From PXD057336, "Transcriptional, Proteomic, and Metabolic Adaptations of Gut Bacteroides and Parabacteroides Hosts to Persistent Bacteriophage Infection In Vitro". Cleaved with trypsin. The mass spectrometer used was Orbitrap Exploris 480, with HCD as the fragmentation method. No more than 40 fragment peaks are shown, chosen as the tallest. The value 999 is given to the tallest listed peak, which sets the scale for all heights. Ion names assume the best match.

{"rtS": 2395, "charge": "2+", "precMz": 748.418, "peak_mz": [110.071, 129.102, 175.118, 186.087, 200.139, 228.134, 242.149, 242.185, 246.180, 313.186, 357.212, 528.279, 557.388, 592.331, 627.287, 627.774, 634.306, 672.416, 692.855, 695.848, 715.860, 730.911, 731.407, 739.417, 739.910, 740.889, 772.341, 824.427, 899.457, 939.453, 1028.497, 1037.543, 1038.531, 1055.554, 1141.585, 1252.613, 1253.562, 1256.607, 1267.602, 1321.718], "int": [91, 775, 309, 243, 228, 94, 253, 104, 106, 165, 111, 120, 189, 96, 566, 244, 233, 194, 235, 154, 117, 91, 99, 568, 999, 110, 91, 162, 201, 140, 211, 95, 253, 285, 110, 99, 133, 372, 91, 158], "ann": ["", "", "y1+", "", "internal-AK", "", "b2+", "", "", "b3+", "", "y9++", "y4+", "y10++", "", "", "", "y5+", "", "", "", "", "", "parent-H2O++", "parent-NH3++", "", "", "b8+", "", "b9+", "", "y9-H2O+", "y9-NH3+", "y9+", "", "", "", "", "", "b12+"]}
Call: LQAKPNGDDRLLR (99%)
Elemental formula: C63H110N22O20
Calculated monoisotopic mass: 1494.8267 Da
Cleavages seen: 6 of 12
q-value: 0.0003
Protein match: Large ribosomal subunit protein uL13 (rplM, A0A139LT76)
Location: 97-109
Probably co-isolated: IKDIESVTNHDVK, 2+, precursor 749.40. Ions: b2+ 242.19, y2+ 246.18, b3+ 357.21, y8+ 899.46, y9+ 1028.50, y10+ 1141.59, b11+ 1252.61, y11+ 1256.61